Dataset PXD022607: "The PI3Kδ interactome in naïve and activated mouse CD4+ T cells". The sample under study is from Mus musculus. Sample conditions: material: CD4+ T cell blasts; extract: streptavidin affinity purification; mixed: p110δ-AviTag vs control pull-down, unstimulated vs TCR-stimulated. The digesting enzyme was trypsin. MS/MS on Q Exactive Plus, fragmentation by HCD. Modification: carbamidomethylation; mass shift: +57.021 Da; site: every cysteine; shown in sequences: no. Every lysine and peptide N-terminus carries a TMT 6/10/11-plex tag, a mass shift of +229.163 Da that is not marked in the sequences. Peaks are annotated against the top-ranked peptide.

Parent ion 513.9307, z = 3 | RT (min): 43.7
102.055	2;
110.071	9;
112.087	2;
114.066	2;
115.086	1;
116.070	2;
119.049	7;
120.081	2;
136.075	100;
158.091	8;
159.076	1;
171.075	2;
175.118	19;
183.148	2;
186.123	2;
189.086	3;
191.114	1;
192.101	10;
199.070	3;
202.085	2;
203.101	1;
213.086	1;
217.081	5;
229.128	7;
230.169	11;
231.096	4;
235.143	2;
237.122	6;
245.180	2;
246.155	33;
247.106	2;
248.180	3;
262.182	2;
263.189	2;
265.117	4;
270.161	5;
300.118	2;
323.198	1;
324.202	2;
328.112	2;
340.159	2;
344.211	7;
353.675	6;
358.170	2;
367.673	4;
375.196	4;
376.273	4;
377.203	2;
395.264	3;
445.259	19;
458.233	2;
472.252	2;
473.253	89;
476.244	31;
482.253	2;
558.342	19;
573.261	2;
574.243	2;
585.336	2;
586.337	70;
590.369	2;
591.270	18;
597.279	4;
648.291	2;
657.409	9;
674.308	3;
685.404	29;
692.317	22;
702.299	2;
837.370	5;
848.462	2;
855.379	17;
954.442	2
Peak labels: 175.12 is y1+, 246.16 is y2+, 375.20 is y3+, 476.24 is y4+, 591.27 is y5+, 692.32 is y6+, 855.38 is y7+, 954.44 is y8+, 344.21 is b2+, 473.25 is b3+, 586.34 is b4+, 685.40 is b5+, 848.46 is b6+, 158.09 is y1-NH3+, 229.13 is y2-NH3+, 358.17 is y3-NH3+, 458.23 is y4-H2O+, 573.26 is y5-H2O+, 574.24 is y5-NH3+, 674.31 is y6-H2O+, 837.37 is y7-H2O+, 445.26 is a3+, 558.34 is a4+, 657.41 is a5+, 189.09 is internal TD-CO, 199.07 is internal TD-H2O, 203.10 is internal TE-CO, 213.09 is internal TE-H2O, 217.08 is internal TD, 231.10 is internal TE, 237.12 is internal YT-CO, 247.11 is internal YT-H2O, 265.12 is internal YT, 102.06 is E immonium, 112.09 is R-NH3 immonium, 136.08 is Y immonium, 230.17 is whole tag
Interpretation: GGELVYTDTEAR
Reliability: 99%
Modified residues: only the fixed ones
Calculated monoisotopic mass: 1538.7779 Da
Precursor mass error: -5.0 ppm
Bond coverage: 10 of 11
Protein: Plectin (Plec, Q9QXS1)
Position in protein: 3035-3046
Organism: Mus musculus
Order taken from the database: G1-G2